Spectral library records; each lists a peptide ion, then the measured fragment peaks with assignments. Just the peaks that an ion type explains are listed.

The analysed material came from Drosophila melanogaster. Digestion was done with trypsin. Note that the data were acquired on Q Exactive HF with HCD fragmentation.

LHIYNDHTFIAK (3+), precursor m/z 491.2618
110.0718:100 (Imm-H) | 120.0813:52 (Imm-F) | 129.1026:52 (y1-H2O) | 130.0867:48 (y1-NH3) | 136.0760:29 (Imm-Y)
147.1129:48 (y1) | 200.1396:4 (y2-H2O) | 201.1234:7 (y2-NH3) | 218.1502:29 (y2) | 221.1287:4 (internal TF-CO)
223.1556:39 (a2) | 249.1255:7 (internal TF) | 251.1506:85 (b2) | 331.2331:7 (y3) | 364.2349:15 (b3)
447.2172:9 (b7++) | 453.5669:13 (y11+++) | 478.3036:4 (y4) | 488.7356:8 (b8-H2O++) | 497.7402:11 (b8++)
554.7769:7 (y9++) | 571.2787:4 (b9++) | 579.3513:11 (y5) | 611.3162:8 (y10++) | 671.3395:6 (y11-NH3++)
756.3697:8 (b6) | 945.4772:9 (y8)
ID confidence: very strong

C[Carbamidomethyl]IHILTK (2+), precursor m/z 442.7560
74.0611:5 (Imm-T) | 84.0815:70 (Imm-K-NH3) | 86.0971:100 (Imm-L/I) | 101.1080:4 (Imm-K) | 110.0717:20 (Imm-H)
129.1025:63 (y1-H2O) | 130.0865:34 (y1-NH3) | 147.1131:46 (y1) | 230.1501:13 (y2-H2O) | 246.1270:33 (a2)
248.1606:9 (y2) | 306.1972:6 (y5++) | 361.2445:6 (y3) | 411.1800:12 (b3) | 474.3285:3 (y4)
611.3867:9 (y5)
ID confidence: very strong

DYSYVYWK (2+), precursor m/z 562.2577
84.0815:4 (Imm-K-NH3) | 88.0400:3 (a1) | 129.1025:5 (y1-H2O) | 130.0865:6 (y1-NH3) | 136.0758:38 (Imm-Y)
147.1130:11 (y1) | 159.0916:6 (Imm-W) | 235.1442:3 (internal YV-CO) | 251.1026:100 (a2) | 261.0864:2 (b2-H2O)
263.1394:4 (internal YV) | 279.0975:8 (b2) | 315.1813:2 (y2-H2O) | 316.1658:4 (y2-NH3) | 332.1597:2 (internal SYV-H2O)
333.1920:22 (y2) | 348.1183:6 (b3-H2O) | 350.1740:14 (internal SYV) | 366.1285:3 (b3) | 426.2029:2 (internal YVY)
496.2563:16 (y3) | 513.2335:4 (internal YSYV) | 595.3239:9 (y4) | 758.3882:5 (y5) | 845.4211:14 (y6)
ID confidence: very strong

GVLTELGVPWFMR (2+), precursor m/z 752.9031
120.0811:18 (Imm-F) | 129.1025:18 (a2) | 157.0977:11 (b2) | 175.1188:25 (y1) | 197.1283:4 (internal VP)
215.1391:15 (internal LT) | 231.0976:6 (internal TE) | 270.1822:7 (b3) | 326.1710:13 (internal LTE-H2O) | 344.1833:7 (internal LTE)
353.2189:12 (b4-H2O) | 371.2272:6 (b4) | 431.2046:4 (internal PWF) | 482.2641:11 (b5-H2O) | 500.2710:5 (b5)
652.3707:3 (b7-H2O) | 719.3358:5 (y5-NH3) | 736.3610:100 (y5) | 835.4339:7 (y6) | 892.4495:92 (y7)
1005.5316:54 (y8) | 1134.5734:31 (y9) | 1235.6272:28 (y10)
ID confidence: very strong

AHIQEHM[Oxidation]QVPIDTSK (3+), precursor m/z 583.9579
129.1016:30 (y1-H2O) | 130.0863:8 (y1-NH3) | 147.1128:27 (y1) | 181.1090:22 (a2) | 209.1031:96 (b2)
210.1039:6 (b2 iso1) | 234.1445:9 (y2) | 322.1880:9 (b3) | 326.1709:10 (internal PID) | 335.1931:31 (y3)
358.6753:10 (b6++) | 427.2180:8 (internal PIDT) | 432.1959:7 (b7++) | 450.2222:12 (y4) | 496.2247:13 (b8++)
545.7615:11 (b9++) | 660.3544:100 (y6)
ID confidence: very strong